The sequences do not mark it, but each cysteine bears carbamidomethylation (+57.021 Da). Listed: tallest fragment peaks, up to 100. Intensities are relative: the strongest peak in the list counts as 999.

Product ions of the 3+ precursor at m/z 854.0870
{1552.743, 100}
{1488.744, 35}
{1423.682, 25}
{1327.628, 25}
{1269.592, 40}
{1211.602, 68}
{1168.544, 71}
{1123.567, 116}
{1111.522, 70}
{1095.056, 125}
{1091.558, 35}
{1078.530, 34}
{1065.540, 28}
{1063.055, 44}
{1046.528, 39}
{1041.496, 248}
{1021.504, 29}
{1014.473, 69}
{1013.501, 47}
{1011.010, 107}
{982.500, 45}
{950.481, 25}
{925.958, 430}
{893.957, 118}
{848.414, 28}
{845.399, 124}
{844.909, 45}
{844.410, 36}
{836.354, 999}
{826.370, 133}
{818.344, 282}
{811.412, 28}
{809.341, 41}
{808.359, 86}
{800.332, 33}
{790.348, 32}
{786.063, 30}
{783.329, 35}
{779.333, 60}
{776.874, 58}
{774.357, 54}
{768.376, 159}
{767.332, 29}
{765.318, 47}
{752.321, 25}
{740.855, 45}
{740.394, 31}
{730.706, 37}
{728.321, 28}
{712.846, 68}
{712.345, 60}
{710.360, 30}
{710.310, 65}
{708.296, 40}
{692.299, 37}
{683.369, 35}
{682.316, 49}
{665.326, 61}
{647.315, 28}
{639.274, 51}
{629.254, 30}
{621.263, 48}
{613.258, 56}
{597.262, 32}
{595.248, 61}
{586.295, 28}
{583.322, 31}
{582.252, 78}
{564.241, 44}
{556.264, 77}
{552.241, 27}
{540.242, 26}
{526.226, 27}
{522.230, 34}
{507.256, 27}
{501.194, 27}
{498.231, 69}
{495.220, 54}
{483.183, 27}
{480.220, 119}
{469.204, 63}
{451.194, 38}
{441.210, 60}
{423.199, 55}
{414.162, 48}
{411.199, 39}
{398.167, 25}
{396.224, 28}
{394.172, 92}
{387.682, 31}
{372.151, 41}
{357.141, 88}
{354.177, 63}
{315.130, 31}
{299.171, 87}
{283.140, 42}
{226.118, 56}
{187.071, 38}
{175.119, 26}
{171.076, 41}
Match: GEQGPAGLP(+15.99)GKP(+15.99)GLTGPP(+15.99)GNM(+15.99)GPQGPK 70%
Neutral mass: 2559.239 Da
Fragment matches:
| m/z | ion |
|---|---|
| 187.071 | b2 |
| 226.118 | int GPA |
| 283.140 | int QGP |
| 299.171 | int P(+15.99)GK |
| 315.130 | b3 |
| 354.177 | int QGPA |
| 372.151 | b4 |
| 441.210 | a5 |
| 451.194 | b5-H2O |
| 469.204 | b5 |
| 522.230 | b6-H2O |
| 540.242 | b6 |
| 556.264 | y11²⁺ |
| 583.322 | y6 |
| 597.262 | b7 |
| 776.874 | y16²⁺ |
| 848.414 | precursor-NH3³⁺ |
| 893.957 | y19-CH4SO²⁺ |
| 925.958 | y19²⁺ |
| 982.500 | y20²⁺ |
| 1011.010 | y21²⁺ |
| 1014.473 | y10 |
| 1046.528 | y22²⁺ |
| 1063.055 | y23-CH4SO²⁺ |
| 1095.056 | y23²⁺ |
| 1111.522 | y11 |
| 1123.567 | y24²⁺ |
| 1168.544 | y12 |
| 1269.592 | y13 |
| 1488.744 | y16-CH4SO |
| 1552.743 | y16 |

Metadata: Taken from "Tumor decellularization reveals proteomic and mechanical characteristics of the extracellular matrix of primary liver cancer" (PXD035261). Sample: Homo sapiens. Proteolysis was carried out with trypsin. Tandem mass spectra were obtained on Orbitrap Fusion Lumos by means of HCD fragmentation.